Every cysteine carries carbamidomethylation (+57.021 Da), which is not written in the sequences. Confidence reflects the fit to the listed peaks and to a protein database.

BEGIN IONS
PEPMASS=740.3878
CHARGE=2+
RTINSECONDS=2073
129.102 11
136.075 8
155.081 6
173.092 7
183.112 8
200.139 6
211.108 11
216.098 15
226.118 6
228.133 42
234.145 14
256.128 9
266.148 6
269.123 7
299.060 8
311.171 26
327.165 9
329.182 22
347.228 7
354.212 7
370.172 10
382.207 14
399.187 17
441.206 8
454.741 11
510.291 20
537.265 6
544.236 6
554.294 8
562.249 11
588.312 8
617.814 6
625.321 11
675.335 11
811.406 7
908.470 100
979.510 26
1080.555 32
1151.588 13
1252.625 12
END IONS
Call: LNTATAPSVDYISK
Conf.: 0.99
Mods: none | Chemical formula: C65H106N16O23 | Monoisotopic mass: 1478.7617 Da | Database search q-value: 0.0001 | Organism: Toxoplasma gondii | Measured neutral mass: 1478.761 Da
Explained peaks:
  234.145 y2
  347.228 y3
  510.291 y4
  625.321 y5
  908.470 y8
  454.741 y8++
  979.510 y9
  1080.555 y10
  1151.588 y11
  228.133 b2
  329.182 b3
  129.102 y1-H2O
  617.814 y12-H2O++
  675.335 y13-NH3++
  211.108 b2-NH3
  311.171 b3-H2O
  382.207 b4-H2O
  554.294 b6-H2O
  200.139 a2
  155.081 int TA-H2O
  173.092 int TA
  216.098 int NT
  256.128 int APS
  399.187 int PSVD
  562.249 int PSVDY
  136.075 immonium Y

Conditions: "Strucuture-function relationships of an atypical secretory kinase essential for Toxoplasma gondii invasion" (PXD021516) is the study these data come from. Sample from Toxoplasma gondii GT1. Digest: trypsin. The mass spectrometer was Q Exactive Plus.